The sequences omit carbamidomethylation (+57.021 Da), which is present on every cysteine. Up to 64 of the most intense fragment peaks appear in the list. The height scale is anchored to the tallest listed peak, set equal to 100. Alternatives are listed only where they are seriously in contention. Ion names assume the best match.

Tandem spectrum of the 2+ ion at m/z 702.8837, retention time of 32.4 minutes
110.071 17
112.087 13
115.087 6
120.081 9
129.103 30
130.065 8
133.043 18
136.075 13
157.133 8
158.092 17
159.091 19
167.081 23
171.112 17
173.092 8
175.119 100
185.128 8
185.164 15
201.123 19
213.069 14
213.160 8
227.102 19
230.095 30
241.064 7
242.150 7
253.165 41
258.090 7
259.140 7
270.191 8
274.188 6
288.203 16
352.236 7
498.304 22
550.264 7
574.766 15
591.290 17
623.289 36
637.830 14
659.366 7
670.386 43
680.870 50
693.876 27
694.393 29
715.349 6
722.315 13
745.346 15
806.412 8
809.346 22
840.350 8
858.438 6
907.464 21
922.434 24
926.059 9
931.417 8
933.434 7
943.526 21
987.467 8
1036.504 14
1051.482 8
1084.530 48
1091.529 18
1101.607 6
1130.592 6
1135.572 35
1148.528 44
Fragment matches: 112.087 (imm. R-NH3); 158.092 (y1-NH3); 159.091 (imm. W); 175.119 (y1); 253.165 (b2-NH3); 259.140 (y2-NH3); 270.191 (b2); 352.236 (b3-NH3); 498.304 (b4); 637.830 (y11-NH3^2); 693.876 (prec-H2O^2); 806.412 (y7); 907.464 (y8); 943.526 (b9); 1036.504 (y9); 1135.572 (y10)
Putative IDs:
#1 LRVETTATAWTR - 99%
Mods: none
Formula: C61H101N19O19
Precursor mass error: +0.5 ppm
Explained intensity: 33%
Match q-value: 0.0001
Protein: Phosphoribosylformylglycinamidine synthase subunit PurQ (purQ, Q0RB41)
Position in protein: 125-136
Taxon: Frankia alni

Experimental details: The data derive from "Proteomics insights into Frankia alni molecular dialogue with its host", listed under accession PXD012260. Species of origin: Frankia alni ACN14a. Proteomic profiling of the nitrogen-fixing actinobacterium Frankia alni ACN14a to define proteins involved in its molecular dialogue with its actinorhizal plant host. Proteins briefly run into SDS-PAGE, excised as a single band, trypsin-digested; peptides analysed by nanoLC-MS/MS on a Q Exactive HF. The protease used was trypsin.